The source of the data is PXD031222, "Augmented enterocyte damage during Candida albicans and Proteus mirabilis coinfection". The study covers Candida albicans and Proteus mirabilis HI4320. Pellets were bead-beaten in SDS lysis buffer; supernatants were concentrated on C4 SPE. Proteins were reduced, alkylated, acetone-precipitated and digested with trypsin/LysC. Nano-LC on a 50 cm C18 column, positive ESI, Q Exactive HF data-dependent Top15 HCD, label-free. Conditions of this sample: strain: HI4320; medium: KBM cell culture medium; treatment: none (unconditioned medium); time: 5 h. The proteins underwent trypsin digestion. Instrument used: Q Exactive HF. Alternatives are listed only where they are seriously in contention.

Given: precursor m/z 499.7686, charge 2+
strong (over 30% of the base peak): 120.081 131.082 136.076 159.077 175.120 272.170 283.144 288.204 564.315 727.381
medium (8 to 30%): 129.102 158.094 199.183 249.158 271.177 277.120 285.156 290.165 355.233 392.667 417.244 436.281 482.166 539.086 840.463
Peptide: SALYFEIR, firm
Modifications: none
Chemical formula: C47H71N11O13
Calculated monoisotopic mass: 997.5233 Da
Mass error: -0.6 ppm
Backbone bonds with an ion: 6 of 7
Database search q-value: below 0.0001
From protein: Exported peptidase (PMI3180, B4F136)
Residues: 409-416
Measured neutral mass: 997.523 Da
Residues the ladder does not order: S1-A2
Fragment assignments: 288.204 (y2), 727.381 (y5), 564.315 (y4), 175.120 (y1), 136.076 (immonium Y), 120.081 (immonium F), 131.082 (a2), 159.077 (b2), 840.463 (y6), 277.120 (internal FE), 417.244 (y3), 271.177 (y2-NH3), 158.094 (y1-NH3)